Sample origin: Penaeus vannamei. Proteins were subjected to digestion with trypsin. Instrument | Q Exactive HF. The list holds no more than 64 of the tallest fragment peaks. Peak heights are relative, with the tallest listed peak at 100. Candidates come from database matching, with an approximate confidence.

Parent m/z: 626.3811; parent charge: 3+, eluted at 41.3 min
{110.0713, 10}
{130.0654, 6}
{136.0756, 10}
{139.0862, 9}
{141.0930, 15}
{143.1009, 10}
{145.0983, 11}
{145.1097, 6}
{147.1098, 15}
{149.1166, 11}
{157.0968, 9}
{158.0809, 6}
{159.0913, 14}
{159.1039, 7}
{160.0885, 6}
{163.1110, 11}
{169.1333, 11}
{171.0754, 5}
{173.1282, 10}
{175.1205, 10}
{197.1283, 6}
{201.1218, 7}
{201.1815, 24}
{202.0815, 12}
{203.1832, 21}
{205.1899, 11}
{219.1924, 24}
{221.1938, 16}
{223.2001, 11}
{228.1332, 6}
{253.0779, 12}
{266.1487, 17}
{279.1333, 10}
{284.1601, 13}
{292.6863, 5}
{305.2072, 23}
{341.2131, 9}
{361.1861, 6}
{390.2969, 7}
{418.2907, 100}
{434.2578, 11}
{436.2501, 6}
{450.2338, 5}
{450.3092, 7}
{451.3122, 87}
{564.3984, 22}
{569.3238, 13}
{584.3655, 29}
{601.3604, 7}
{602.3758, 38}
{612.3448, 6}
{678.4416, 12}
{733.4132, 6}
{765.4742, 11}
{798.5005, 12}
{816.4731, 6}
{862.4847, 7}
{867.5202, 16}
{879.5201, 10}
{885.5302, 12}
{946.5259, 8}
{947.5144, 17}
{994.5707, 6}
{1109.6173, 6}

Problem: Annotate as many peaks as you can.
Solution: 169.1333 (int PV-CO), 173.1282 (int SL-CO), 197.1283 (int PV), 201.1218 (int SL), 202.0815 (int NS), 228.1332 (int LN), 266.1487 (int SPV-H2O), 284.1601 (int SPV), 390.2969 (a1), 418.2907 (b1), 451.3122 (y1), 564.3984 (y2), 584.3655 (b3-H2O), 602.3758 (b3), 678.4416 (y3), 765.4742 (y4), 798.5005 (b5), 862.4847 (y5-NH3), 867.5202 (b6-H2O), 879.5201 (y5), 885.5302 (b6)

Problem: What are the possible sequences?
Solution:
1) (+304.21)-LPSPVSLNSNIK(+304.21)	99%